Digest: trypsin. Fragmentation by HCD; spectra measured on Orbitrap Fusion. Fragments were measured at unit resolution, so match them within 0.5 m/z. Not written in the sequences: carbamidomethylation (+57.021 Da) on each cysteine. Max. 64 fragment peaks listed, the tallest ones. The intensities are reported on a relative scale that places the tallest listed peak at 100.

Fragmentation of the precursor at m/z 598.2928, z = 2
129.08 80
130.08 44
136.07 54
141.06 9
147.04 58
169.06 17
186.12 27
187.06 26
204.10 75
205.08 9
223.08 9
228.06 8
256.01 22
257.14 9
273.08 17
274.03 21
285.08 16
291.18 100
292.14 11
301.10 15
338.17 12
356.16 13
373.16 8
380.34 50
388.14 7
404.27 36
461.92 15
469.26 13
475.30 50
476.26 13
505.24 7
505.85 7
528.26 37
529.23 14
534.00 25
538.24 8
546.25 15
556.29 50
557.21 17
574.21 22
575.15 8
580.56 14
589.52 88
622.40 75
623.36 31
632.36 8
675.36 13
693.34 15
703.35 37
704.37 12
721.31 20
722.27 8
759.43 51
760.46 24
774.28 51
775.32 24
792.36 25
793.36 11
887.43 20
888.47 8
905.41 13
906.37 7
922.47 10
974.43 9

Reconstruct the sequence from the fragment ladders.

At charge 2+, a precursor m/z of 598.2928 gives a neutral mass of 1194.571 Da.

y series | from C-terminus | start H2O + H+ (19.018):
y1 147.04: +128.02 = K/Q
y2 204.10: +57.06 = G
y3 291.18: +87.08 = S
y4 404.27: +113.09 = L/I
y5 475.30: +71.03 = A
y6 622.40: +147.10 = F
y7 759.43: +137.03 = H
y8 922.47: +163.04 = Y
From the last y ion to the whole peptide (MH+): 273.11 = possibly C(+57.02) + L/I, or S + W (order not shown)

b ladder (N-terminus first), start = proton (1.007):
b(n) 187.06: +186.05 = possibly W, or A + D, or E + G, or S + V (order not shown)
b(n) 274.03: +86.97 = S
b(n) 574.21: +300.18 = possibly H + Y, or N + W (order not shown)
b(n) 721.31: +147.10 = F
b(n) 792.36: +71.05 = A
b(n) 905.41: +113.05 = L/I
The gap from the last b ion to the whole peptide (MH+, less water) is 272.16, which corresponds to an unread stretch

From these steps alone: [186.05 Da]SYHFALSG(K/Q). L = Leu or Ile.

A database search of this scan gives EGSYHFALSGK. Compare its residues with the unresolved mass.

EG accounts for the 186.05 gap (calc. 186.064).
Total: 1194.567 Da calculated, 1194.571 Da from the precursor.

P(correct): 0.99
Fragment assignments:
- 129.08: y1-H2O
- 136.07: immonium Y
- 147.04: y1
- 169.06: b2-H2O
- 186.12: y2-H2O
- 187.06: b2
- 204.10: y2
- 256.01: b3-H2O
- 274.03: b3
- 291.18: y3
- 380.34: y7 2+
- 404.27: y4
- 461.92: y8 2+
- 475.30: y5
- 476.26: y5 13C
- 505.24: y9 2+
- 534.00: y10 2+
- 546.25: a5
- 574.21: b5
- 575.15: b5 13C
- 589.52: prec-H2O 2+
- 622.40: y6
- 623.36: y6 13C
- 693.34: a6
- 721.31: b6
- 722.27: b6 13C
- 759.43: y7
- 760.46: y7 13C
- 792.36: b7
- 793.36: b7 13C
- 887.43: b8-H2O
- 888.47: b8-H2O 13C
- 905.41: b8
- 906.37: b8 13C
- 922.47: y8
- 974.43: b9-H2O